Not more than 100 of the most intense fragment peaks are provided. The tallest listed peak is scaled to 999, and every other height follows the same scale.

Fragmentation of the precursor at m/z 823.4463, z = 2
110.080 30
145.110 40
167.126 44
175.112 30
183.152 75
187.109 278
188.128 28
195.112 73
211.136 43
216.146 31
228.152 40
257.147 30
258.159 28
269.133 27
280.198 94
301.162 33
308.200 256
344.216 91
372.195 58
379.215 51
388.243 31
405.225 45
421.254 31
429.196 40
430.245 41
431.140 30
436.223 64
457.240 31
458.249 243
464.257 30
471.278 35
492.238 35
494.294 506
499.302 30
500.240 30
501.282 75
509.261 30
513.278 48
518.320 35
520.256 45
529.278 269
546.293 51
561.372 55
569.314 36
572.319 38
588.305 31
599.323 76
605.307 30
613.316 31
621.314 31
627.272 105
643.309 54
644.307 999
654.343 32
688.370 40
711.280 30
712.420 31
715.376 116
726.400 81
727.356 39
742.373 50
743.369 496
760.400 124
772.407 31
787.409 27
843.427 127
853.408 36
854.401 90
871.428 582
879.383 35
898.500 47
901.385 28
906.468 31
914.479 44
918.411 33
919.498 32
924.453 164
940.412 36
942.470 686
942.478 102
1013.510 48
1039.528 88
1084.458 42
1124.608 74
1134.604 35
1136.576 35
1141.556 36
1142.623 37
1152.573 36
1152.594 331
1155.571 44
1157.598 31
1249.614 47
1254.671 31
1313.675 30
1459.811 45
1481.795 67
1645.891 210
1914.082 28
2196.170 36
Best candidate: (itraq4)-AQNADVQAPLPPIPA
Probability correct: 99%
Mods: an iTRAQ 4-plex tag on the N-terminus; Molecular formula: C71[13C]3H120N19[15N]O22; Bonds covered: 10 of 14; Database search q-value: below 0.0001; From protein: Chorismate synthase (aroC, B5EJT1); Location: 349-363; Protein's organism: Acidithiobacillus ferrooxidans
Explained peaks: 187.109 y2, 494.294 y5, 216.146 b1, 458.249 b3, 529.278 b4, 644.307 b5, 743.369 b6, 871.428 b7, 942.478 b8, 1039.528 b9, 1152.594 b10, 1459.811 b13, 854.401 b7-NH3, 924.453 b8-H2O, 1134.604 b10-H2O, 430.245 a3, 914.479 a8, 1124.608 a10, 1645.891 precursor, 195.112 int. PP, 145.110 intact tag

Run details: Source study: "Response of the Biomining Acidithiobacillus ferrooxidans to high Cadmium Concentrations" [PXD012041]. The sample analysed here came from Acidithiobacillus ferrooxidans ATCC 53993. Recorded for this sample: strain: ATCC 53993; material: cells; itraq mix: control (114), adapted to 100 mM CdSO4 (115), 60 min shock in 75 mM CdSO4 (116). Proteolysis was carried out with trypsin. These spectra were measured on TripleTOF 5600.